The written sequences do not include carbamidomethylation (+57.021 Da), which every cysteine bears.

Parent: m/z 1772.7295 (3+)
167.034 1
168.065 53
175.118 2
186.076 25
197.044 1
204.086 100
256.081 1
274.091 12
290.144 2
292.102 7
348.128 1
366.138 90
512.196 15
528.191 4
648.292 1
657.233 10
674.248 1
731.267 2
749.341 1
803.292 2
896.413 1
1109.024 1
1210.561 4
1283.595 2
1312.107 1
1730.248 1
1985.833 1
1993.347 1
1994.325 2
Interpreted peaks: 175.118 -> y1 +R, 290.144 -> y2 +D, 648.292 -> y6, 749.341 -> y7 +T, 896.413 -> y8 +F, 168.065 -> HexNAc-2H2O, 186.076 -> HexNAc-H2O, 204.086 -> HexNAc, 274.091 -> NeuAc-H2O, 292.102 -> NeuAc, 366.138 -> HexHexNAc, 512.196 -> HexHexNAcFuc, 528.191 -> Hex2HexNAc, 657.233 -> HexHexNAcNeuAc, 1109.024 -> Y0^2, 1210.561 -> Y1^2, 1283.595 -> Y1+Fuc^2, 1312.107 -> Y2^2
Proposed peptide: SLGSGGSVSQLFSNFTGSVDDR carrying about 3098 Da of N-glycan of unsettled composition, taking the precursor as the M+1 isotope peak, probability 0.90
Precursor neutral mass: 5315.167 Da

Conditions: Enzyme used for proteolysis: trypsin. Fragmentation: HCD.